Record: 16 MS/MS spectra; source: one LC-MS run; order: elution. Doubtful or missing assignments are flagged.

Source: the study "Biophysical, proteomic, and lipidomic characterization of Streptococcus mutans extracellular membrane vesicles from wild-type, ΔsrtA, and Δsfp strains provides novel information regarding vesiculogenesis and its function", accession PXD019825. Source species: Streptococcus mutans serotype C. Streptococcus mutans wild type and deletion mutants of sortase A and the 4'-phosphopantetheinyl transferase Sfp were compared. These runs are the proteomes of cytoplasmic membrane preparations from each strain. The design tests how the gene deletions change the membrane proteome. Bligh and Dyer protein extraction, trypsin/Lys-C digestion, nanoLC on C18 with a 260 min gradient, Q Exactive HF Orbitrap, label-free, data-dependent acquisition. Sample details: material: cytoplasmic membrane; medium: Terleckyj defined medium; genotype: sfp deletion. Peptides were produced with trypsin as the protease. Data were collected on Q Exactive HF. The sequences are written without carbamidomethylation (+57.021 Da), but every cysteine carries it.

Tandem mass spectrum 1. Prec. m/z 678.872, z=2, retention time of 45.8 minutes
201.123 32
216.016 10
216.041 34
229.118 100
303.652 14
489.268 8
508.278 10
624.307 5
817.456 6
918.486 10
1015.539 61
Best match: VEIPTQTVNVEK
How sure: 0.90
Runners-up: none
Modifications: none | Elemental formula: C59H101N15O21 | Monoisotopic mass: 1355.7296 Da | Bond coverage: 5 of 11 | From protein: Transcription termination/antitermination protein NusG (nusG, A0AAX1K2L3) | Taxon: Streptococcus mutans | Observed mass: 1355.729 Da | Order not fixed by the main ion series: V1-E2, Q6-V8, N9-K12
Peaks accounted for: 201.123 a2 | 229.118 b2 | 489.268 y4 | 508.278 y9++ | 817.456 y7 | 918.486 y8 | 1015.539 y9

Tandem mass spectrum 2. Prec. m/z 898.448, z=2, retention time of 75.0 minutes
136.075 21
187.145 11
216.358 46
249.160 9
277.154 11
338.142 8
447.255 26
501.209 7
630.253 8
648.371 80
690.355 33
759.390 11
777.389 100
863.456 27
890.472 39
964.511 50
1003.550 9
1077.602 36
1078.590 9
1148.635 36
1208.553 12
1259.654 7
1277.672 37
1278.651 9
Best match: GGGPSYEAITSQPFGSIK
How sure: 0.90
Runners-up: none
Modifications: none | Elemental formula: C80H122N20O27 | Monoisotopic mass: 1794.8788 Da | Bond coverage: 6 of 17 | From protein: Phosphoenolpyruvate carboxylase (ppc, Q8DV10) | Taxon: Streptococcus mutans | Observed mass: 1794.881 Da | Order not fixed by the main ion series: G1-Y6, S11-Q12, P13-K18
Peaks accounted for: 136.075 immonium Y | 338.142 b5-H2O | 501.209 b6-H2O | 630.253 b7-H2O | 648.371 y6 | 863.456 y8 | 964.511 y9 | 1077.602 y10 | 1148.635 y11 | 1259.654 y12-H2O | 1277.672 y12

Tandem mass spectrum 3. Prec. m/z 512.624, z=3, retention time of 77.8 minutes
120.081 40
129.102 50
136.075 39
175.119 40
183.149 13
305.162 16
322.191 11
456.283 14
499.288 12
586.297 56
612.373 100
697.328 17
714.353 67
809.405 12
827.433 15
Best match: GVKVDIPLQTYFR
How sure: 0.99
Runners-up: none
Modifications: none | Elemental formula: C72H114N18O19 | Monoisotopic mass: 1534.8508 Da | Bond coverage: 7 of 12 | From protein: Fe-S cluster assembly protein SufB (sufB, A0AAX1K1K6) | Taxon: Streptococcus mutans | Observed mass: 1534.850 Da | Order not fixed by the main ion series: G1-D5, T10-Y11
Peaks accounted for: 120.081 immonium F | 129.102 a2 | 136.075 immonium Y | 175.119 y1 | 305.162 y2-NH3 | 322.191 y2 | 456.283 int(KVDI) | 499.288 b5 | 586.297 y4 | 612.373 b6 | 697.328 y5-NH3 | 714.353 y5 | 827.433 y6

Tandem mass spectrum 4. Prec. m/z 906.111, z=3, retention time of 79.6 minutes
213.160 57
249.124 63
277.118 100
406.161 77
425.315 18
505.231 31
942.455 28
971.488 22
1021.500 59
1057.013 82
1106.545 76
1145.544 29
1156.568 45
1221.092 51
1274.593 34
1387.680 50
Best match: FEEVVATTSLNRPGASDYTENFIR
How sure: 0.90
Runners-up: none
Modifications: none | Elemental formula: C119H182N32O41 | Monoisotopic mass: 2715.3140 Da | Bond coverage: 6 of 23 | From protein: DNA polymerase III subunit alpha (IGS65_002345, A0AAX1K3L9) | Taxon: Streptococcus mutans | Observed mass: 2715.311 Da | Order not fixed by the main ion series: F1-E2, T7-D17, Y18-R24
Peaks accounted for: 249.124 a2 | 277.118 b2 | 406.161 b3 | 505.231 b4 | 942.455 y7 | 1021.500 y18++ | 1057.013 y19++ | 1106.545 y20++

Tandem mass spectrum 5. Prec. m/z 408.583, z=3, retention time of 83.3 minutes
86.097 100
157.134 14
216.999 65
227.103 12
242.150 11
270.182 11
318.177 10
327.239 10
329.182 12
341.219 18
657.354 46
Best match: AIGLVIPELNGK
How sure: 0.90
Runners-up: none
Modifications: none | Elemental formula: C56H98N14O16 | Monoisotopic mass: 1222.7285 Da | Bond coverage: 3 of 11 | From protein: Glyceraldehyde-3-phosphate dehydrogenase (gapC, Q8DVV3) | Taxon: Streptococcus mutans | Observed mass: 1222.727 Da | Order not fixed by the main ion series: A1-G3, L4-I6, P7-L9, N10-K12
Peaks accounted for: 86.097 immonium L/I | 157.134 a2 | 227.103 int(PE) | 242.150 b3 | 270.182 int(GLV) | 318.177 y3 | 329.182 y6++ | 657.354 y6

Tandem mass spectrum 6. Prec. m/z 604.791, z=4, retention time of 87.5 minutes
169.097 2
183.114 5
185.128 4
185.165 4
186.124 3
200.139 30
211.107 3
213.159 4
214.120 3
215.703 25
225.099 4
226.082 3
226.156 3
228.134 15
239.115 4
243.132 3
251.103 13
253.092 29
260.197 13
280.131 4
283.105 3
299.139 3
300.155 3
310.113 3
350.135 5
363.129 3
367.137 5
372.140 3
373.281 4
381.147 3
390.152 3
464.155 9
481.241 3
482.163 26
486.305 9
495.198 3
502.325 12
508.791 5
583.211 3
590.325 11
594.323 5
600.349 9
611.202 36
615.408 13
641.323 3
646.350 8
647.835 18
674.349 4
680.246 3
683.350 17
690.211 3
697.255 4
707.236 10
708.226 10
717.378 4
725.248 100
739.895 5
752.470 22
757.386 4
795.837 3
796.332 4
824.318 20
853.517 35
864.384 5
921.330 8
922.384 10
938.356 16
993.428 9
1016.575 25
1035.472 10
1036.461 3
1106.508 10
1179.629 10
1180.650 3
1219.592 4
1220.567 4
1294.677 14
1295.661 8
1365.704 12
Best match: DHGGDENVNLADYYTHIELIK
How sure: 0.99
Runners-up: none
Modifications: none | Elemental formula: C106H158N28O37 | Monoisotopic mass: 2415.1343 Da | Bond coverage: 18 of 20 | Observed mass: 2415.135 Da | Order not fixed by the main ion series: D1-H2, I20-K21
Peaks accounted for: 185.128 int(LA) | 186.124 int(NV-CO) | 200.139 int(NL-CO) | 214.120 int(NV) | 225.099 a2 | 228.134 int(NL) | 239.115 int(TH) | 243.132 int(IE) | 253.092 b2 | 260.197 y2 | 300.155 int(LAD) | 310.113 b3 | 350.135 int(ADY) | 363.129 b7++ | 367.137 b4 | 373.281 y3 | 464.155 b5-H2O | 481.241 int(THIE) | 482.163 b5 | 502.325 y4 | 508.791 y8++ | 583.211 a6 | 590.325 y9++ | 611.202 b6 | 615.408 y5 | 647.835 y10++ | 674.349 y11-H2O++ | 683.350 y11++ | 697.255 a7 | 707.236 b7-H2O | 708.226 b7-NH3 | 725.248 b7 | 739.895 y12++ | 752.470 y6 | 824.318 b8 | 853.517 y7 | 921.330 b9-NH3 | 938.356 b9 | 1016.575 y8 | 1179.629 y9 | 1294.677 y10 | 1365.704 y11

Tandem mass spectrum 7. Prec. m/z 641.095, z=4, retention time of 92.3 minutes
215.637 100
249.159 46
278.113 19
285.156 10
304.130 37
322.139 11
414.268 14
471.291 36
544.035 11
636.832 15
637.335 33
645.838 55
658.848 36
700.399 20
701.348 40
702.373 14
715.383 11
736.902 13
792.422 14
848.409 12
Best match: KLSDQEFLQLIDKYHLDSQLK
How sure: 0.60
Runners-up: none
Observed mass: 2560.351 Da
Peaks accounted for: 636.832 precursor-NH3++++ | 701.348 b6 | 736.902 y12++ | 792.422 y13-NH3++ | 848.409 b7

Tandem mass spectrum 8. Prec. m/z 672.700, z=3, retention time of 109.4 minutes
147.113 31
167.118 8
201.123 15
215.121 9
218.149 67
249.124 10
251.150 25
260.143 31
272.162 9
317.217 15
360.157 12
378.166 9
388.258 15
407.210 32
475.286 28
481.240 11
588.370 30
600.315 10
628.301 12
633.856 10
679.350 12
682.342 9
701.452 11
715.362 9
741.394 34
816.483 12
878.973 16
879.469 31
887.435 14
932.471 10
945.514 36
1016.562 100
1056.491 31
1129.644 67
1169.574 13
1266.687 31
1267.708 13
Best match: MKFTELHLAEDILSAVAK
How sure: 0.99
Runners-up: none
Modifications: none | Elemental formula: C91H150N22O27S | Monoisotopic mass: 2015.0761 Da | Bond coverage: 14 of 17 | Observed mass: 2015.078 Da | Order not fixed by the main ion series: M1-K2, T4-L6
Peaks accounted for: 147.113 y1 | 201.123 y2-NH3 | 218.149 y2 | 249.124 int(FT) | 251.150 int(LH) | 260.143 b2 | 272.162 int(LSA) | 317.217 y3 | 360.157 int(FTE-H2O) | 378.166 int(FTE) | 388.258 y4 | 407.210 b3 | 475.286 y5 | 481.240 int(TELH) | 588.370 y6 | 633.856 y12++ | 701.452 y7 | 816.483 y8 | 878.973 y16++ | 879.469 y16++ isotope | 887.435 b7 | 945.514 y9 | 1016.562 y10 | 1129.644 y11 | 1266.687 y12

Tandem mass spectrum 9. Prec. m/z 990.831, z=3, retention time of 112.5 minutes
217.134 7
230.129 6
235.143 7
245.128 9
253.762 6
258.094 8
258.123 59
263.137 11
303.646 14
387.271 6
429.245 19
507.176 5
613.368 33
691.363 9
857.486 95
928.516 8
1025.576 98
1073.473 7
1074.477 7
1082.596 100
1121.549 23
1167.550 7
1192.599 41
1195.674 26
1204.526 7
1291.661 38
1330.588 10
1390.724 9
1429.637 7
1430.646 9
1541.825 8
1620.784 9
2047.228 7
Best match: AWVTNIEDTHYVMGSALGPAPFPEIVR
How sure: 0.90
Runners-up: none
Modifications: none | Elemental formula: C136H204N34O39S | Monoisotopic mass: 2969.4746 Da | Bond coverage: 11 of 26 | From protein: Tryptophan synthase beta chain (trpB, Q8DVF3) | Taxon: Streptococcus mutans | Observed mass: 2969.471 Da | Order not fixed by the main ion series: A1-W2, V3-H10, M13-A16, P21-F22, P23-E24, I25-R27
Peaks accounted for: 217.134 int(PF-CO) | 230.129 a2 | 245.128 int(PF) | 258.123 b2 | 387.271 y3 | 429.245 y7++ | 613.368 y5 | 857.486 y7 | 928.516 y8 | 1025.576 y9 | 1082.596 y10 | 1167.550 b10 | 1195.674 y11 | 1330.588 b11 | 1541.825 y15
Probable second peptide in the scan: VYVTEVVADNFQILESR, 2+, precursor 991.52. Ions: 263.137 b2 | 691.363 b6 | 1121.549 y9 | 1192.599 y10 | 1291.661 y11 | 1390.724 y12

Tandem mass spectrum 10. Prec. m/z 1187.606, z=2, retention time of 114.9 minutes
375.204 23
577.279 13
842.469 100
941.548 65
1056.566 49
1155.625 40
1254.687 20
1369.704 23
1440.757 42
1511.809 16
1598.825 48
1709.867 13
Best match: NIFMAAQSAADVVDVPAAVVETR
How sure: 0.90
Runners-up: none
Modifications: none | Elemental formula: C103H168N28O34S | Monoisotopic mass: 2373.1998 Da | Bond coverage: 10 of 22 | From protein: DAK2 domain-containing protein (IGS65_006665, A0AAX1K0X4) | Taxon: Streptococcus mutans | Observed mass: 2373.197 Da | Order not fixed by the main ion series: N1-F3, M4-A5, A6-Q7, A10-D11, P16-R23
Peaks accounted for: 375.204 b3 | 577.279 b5 | 842.469 y8 | 941.548 y9 | 1056.566 y10 | 1155.625 y11 | 1254.687 y12 | 1440.757 y14 | 1511.809 y15 | 1598.825 y16 | 1709.867 y17-NH3

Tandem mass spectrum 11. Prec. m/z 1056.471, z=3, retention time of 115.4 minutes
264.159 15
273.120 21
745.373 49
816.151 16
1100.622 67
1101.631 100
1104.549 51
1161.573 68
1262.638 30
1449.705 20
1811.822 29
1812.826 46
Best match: TNGYDFDLEAMVSFEGETGPYVQYAHAR
How sure: 0.60
Runners-up: none
Observed mass: 3166.391 Da
Peaks accounted for: 273.120 b3 | 745.373 y6 | 1104.549 y9 | 1161.573 y10 | 1262.638 y11 | 1811.822 y16 | 1812.826 y16 isotope

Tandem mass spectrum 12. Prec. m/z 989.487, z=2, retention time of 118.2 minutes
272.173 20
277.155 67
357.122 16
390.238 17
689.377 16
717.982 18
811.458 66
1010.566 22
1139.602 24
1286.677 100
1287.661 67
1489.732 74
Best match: EMNFGIFEAQPESLLPR
How sure: 0.90
Runners-up: none
Modifications: none | Elemental formula: C89H136N22O27S | Monoisotopic mass: 1976.9666 Da | Bond coverage: 4 of 16 | From protein: Histidine phosphatase family protein (IGS65_002735, A0AAX1K3P8) | Taxon: Streptococcus mutans | Observed mass: 1976.959 Da | Order not fixed by the main ion series: E1-I6, A9-L15, P16-R17
Peaks accounted for: 272.173 y2 | 357.122 b3-H2O | 1010.566 y9 | 1139.602 y10 | 1286.677 y11

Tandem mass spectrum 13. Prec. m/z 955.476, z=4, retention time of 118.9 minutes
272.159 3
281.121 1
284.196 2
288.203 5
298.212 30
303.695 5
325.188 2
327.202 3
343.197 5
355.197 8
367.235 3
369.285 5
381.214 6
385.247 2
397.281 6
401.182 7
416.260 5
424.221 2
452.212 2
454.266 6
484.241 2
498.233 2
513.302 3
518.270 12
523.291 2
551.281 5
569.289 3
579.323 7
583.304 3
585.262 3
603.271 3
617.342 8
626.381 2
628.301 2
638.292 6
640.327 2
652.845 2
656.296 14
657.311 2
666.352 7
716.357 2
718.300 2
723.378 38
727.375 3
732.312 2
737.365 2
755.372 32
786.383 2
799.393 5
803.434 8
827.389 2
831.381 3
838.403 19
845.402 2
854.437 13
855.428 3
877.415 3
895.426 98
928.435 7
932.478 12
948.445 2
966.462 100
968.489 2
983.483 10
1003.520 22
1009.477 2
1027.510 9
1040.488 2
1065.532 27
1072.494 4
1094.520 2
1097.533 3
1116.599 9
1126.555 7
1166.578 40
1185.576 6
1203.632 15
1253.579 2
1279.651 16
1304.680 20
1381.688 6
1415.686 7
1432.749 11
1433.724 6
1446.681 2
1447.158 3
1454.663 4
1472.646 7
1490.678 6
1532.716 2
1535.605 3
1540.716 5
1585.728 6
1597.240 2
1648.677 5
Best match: LIAVTQLTSTSEEQMHDFQNIQTSLAESVVHYAK
How sure: 0.90
Runners-up: none
Modifications: none | Elemental formula: C166H264N44O57S | Monoisotopic mass: 3817.8833 Da | Bond coverage: 15 of 33 | From protein: Orotidine 5'-phosphate decarboxylase (pyrF, Q8DTV1) | Taxon: Streptococcus mutans | Observed mass: 3817.875 Da | Order not fixed by the main ion series: L1-A3, T5-Q6, T8-S9, T10-I21, S28-V29, Y32-K34
Peaks accounted for: 272.159 int(AVT) | 284.196 int(IAV) | 298.212 b3 | 325.188 int(TQL-H2O) | 343.197 int(TQL) | 369.285 a4 | 381.214 y3 | 385.247 int(IAVT) | 397.281 b4 | 518.270 y4 | 617.342 y5 | 626.381 b6 | 652.845 y12++ | 803.434 y7 | 932.478 y8 | 1003.520 y9 | 1116.599 y10 | 1185.576 b21-NH3++ | 1203.632 y11 | 1304.680 y12 | 1432.749 y13 | 1446.681 y25++ | 1540.716 y27++ | 1597.240 y28++

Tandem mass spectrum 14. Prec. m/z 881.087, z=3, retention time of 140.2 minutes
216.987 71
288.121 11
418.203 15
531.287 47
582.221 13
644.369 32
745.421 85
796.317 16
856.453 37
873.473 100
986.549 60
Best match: TDAFM(ox)VDINDDSSDIIQTILNER
How sure: 0.90
Runners-up: none
Modifications: oxidation on M5 | Elemental formula: C110H177N29O44S | Monoisotopic mass: 2640.2225 Da | Bond coverage: 9 of 22 | Observed mass: 2640.239 Da | Order not fixed by the main ion series: T1-A3, F4-M5, V6-D7, I8-I15, N21-R23
Peaks accounted for: 288.121 b3 | 418.203 y3 | 531.287 y4 | 582.221 b5 | 644.369 y5 | 745.421 y6 | 796.317 b7 | 856.453 y7-NH3 | 873.473 y7 | 986.549 y8

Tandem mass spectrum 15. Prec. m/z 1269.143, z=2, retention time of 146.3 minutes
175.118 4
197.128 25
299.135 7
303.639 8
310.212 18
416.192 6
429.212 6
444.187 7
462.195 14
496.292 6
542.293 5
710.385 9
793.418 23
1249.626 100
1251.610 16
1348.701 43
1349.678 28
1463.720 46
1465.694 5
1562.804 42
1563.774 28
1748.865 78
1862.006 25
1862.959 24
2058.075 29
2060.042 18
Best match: AGTSYPVIWVDVPLMDISSSMIR
How sure: 0.90
Runners-up: none
Modifications: none | Elemental formula: C114H181N27O34S2 | Monoisotopic mass: 2536.2706 Da | Bond coverage: 7 of 22 | From protein: Probable nicotinate-nucleotide adenylyltransferase (nadD, Q8DSI6) | Taxon: Streptococcus mutans | Observed mass: 2536.271 Da | Order not fixed by the main ion series: A1-Y5, P6-I8, W9-V10, P13-D16, I17-I22
Peaks accounted for: 175.118 y1 | 197.128 int(PV) | 299.135 b4-H2O | 310.212 int(PVI) | 462.195 b5-H2O | 496.292 int(PVIW) | 710.385 int(PVIWVD) | 793.418 y7 | 1249.626 y11 | 1348.701 y12 | 1463.720 y13 | 1748.865 y15 | 2058.075 y18

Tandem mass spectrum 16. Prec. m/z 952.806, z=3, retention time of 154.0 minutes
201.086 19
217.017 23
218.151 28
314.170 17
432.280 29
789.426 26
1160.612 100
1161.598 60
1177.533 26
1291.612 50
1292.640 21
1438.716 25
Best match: EALLANSYEDALQFMGNSLEDITIAK
How sure: 0.90
Runners-up: none
Modifications: none | Elemental formula: C125H198N30O44S | Monoisotopic mass: 2855.3899 Da | Bond coverage: 8 of 25 | From protein: Putative 4-diphosphocytidyl-2-C-methyl-D-erythritol kinase (IGS65_008665, A0AAX1K2H1) | Taxon: Streptococcus mutans | Observed mass: 2855.396 Da | Order not fixed by the main ion series: E1-A2, L4-A11, L12-Q13, F14-M15, G16-L19, E20-I22, T23-I24, A25-K26
Peaks accounted for: 201.086 b2 | 218.151 y2 | 314.170 b3 | 432.280 y4 | 789.426 y7 | 1160.612 y11 | 1177.533 b11 | 1438.716 y13